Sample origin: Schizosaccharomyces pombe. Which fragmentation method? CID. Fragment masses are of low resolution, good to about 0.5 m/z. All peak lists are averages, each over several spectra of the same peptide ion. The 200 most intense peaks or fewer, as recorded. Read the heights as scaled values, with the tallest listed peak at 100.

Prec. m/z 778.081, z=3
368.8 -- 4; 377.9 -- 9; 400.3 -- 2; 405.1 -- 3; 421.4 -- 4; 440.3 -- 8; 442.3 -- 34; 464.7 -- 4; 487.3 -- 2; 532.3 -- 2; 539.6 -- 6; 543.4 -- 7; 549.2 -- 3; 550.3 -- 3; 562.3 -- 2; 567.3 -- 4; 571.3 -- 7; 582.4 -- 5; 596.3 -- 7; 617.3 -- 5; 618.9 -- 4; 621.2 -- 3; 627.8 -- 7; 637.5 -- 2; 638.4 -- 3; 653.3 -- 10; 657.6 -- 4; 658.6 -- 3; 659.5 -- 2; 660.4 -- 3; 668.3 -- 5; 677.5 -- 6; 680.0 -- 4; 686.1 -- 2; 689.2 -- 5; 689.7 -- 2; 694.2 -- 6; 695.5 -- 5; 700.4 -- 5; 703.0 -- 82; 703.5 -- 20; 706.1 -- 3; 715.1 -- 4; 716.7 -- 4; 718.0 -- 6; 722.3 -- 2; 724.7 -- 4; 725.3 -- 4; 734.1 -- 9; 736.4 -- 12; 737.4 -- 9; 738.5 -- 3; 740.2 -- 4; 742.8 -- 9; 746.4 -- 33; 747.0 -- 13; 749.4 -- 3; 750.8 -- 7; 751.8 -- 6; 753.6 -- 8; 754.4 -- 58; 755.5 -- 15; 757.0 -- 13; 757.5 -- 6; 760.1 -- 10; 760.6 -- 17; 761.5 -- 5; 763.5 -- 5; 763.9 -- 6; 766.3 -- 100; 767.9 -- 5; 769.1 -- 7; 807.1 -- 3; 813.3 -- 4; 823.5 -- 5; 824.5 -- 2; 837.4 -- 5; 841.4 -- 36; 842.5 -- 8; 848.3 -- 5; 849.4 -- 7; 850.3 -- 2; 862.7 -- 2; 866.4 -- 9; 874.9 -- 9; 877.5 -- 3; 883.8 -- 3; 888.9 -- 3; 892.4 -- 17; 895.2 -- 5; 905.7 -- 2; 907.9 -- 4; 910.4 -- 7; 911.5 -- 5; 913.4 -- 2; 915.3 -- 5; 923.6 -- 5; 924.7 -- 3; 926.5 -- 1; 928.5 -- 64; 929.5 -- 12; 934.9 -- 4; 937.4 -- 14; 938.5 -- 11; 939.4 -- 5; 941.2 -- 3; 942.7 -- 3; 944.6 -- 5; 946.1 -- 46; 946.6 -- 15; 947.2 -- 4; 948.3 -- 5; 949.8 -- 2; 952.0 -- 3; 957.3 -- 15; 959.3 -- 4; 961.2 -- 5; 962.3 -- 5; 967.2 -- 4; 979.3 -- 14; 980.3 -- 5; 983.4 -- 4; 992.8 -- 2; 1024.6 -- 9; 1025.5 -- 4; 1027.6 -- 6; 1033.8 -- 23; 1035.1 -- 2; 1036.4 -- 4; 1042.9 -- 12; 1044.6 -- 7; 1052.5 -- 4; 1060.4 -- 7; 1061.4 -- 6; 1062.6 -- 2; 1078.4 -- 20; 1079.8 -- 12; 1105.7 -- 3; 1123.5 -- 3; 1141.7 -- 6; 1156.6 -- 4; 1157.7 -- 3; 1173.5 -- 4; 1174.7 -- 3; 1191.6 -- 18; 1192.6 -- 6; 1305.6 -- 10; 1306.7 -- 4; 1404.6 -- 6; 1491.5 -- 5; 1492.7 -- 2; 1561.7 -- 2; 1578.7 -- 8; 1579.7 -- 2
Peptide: TFGNFADILVINVSSPNTPGLR (almost certain, 99%)
Mods: none | Formula: C105H166N28O32 | Calculated monoisotopic mass: 2331.2223 Da | Explained intensity: 47% | Cleavages seen: 15 of 21 | Species: Schizosaccharomyces pombe | Stretches of unproven order: T1-F2, G3-N4, D7-I8, P16-N17, P19-L21
Matched peaks: b13++ = 703.0 | y9 = 928.5 | y7 = 754.4 | b18++ = 946.1 | y8 = 841.4 | y4 = 442.3 | b14++ = 746.4 | y20-H2O++ = 1033.8 | b10 = 1078.4 | b11 = 1191.6 | y18++ = 957.3 | y7 13C = 755.5 | b9 = 979.3 | y9 13C = 929.5 | b21++ = 1079.8 | y20++ = 1042.9 | y7-H2O or b7-NH3 = 736.4 | b12 = 1305.6 | b12++ = 653.3 | y14++ = 734.1 | y7++ = 377.9 | b8 = 866.4 | y17-NH3++ or y17-H2O++ = 874.9 | b15 = 1578.7 | y8 13C = 842.5 | y5 = 543.4 | y11 = 1141.7 | y10 = 1027.6 | b11 13C = 1192.6 | b9 13C = 980.3 | b5 = 567.3 | b12 13C = 1306.7 | b6 = 638.4 | b15 13C = 1579.7